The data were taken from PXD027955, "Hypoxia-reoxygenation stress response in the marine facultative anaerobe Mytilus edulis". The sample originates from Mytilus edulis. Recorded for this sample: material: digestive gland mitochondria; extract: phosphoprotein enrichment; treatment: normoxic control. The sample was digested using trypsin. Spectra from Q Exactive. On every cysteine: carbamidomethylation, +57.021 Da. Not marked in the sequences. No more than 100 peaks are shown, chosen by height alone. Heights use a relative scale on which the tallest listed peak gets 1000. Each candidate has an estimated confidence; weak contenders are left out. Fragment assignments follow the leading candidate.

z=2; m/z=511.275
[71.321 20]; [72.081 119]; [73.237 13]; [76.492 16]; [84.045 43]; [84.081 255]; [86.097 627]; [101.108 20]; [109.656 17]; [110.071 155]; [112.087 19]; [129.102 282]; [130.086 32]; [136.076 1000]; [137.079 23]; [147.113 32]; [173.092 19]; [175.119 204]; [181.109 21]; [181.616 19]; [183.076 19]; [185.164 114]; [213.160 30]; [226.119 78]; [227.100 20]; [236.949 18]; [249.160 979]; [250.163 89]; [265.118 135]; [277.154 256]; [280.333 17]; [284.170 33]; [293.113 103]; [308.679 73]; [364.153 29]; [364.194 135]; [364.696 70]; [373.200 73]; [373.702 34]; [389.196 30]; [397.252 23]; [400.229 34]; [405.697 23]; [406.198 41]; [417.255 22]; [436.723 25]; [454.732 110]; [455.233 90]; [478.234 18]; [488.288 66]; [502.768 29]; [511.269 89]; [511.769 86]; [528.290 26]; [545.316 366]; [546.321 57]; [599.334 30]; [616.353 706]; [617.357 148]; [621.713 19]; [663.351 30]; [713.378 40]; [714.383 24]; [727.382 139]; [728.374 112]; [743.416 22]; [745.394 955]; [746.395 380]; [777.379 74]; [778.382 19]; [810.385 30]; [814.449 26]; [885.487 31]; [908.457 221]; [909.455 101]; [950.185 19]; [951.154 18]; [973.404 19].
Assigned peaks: 175.119 [y1 +R] | 417.255 [y3 +NK] | 488.288 [y4 +A] | 545.316 [y5 +G] | 616.353 [y6 +A] | 308.679 [y6^2] | 745.394 [y7 +E] | 373.200 [y7^2] | 908.457 [y8 +Y] | 454.732 [y8^2] | 277.154 [b2 +LY] | 406.198 [b3 +E] | 400.229 [y3-NH3] | 528.290 [y5-NH3] | 727.382 [y7-H2O] | 728.374 [y7-NH3] | 364.194 [y7-H2O^2] | 249.160 [a2] | 265.118 [YE-CO internal] | 293.113 [YE internal] | 84.045 [immonium E-H2O] | 84.081 [immonium K-NH3] | 86.097 [immonium L/I] | 101.108 [immonium K] | 112.087 [immonium R-NH3] | 136.076 [immonium Y] | 137.079 [immonium Y M+1] | 250.163 [a2 M+1] | 364.696 [y7-H2O^2 M+1] | 373.702 [y7^2 M+1] | 455.233 [y8^2 M+1] | 546.321 [y5 M+1] | 617.357 [y6 M+1] | 746.395 [y7 M+1] | 909.455 [y8 M+1]
Potential peptides:
1) LYEAGANKR, 0.99
Mods: none | Intensity explained: 81% | Bonds covered: 7 of 8 | Protein match: Proteasome subunit alpha type (MEDL_35177, A0A8S3STA3) | Residues: 58-66 | Taxon: Mytilus edulis | Precursor neutral mass: 1020.535 Da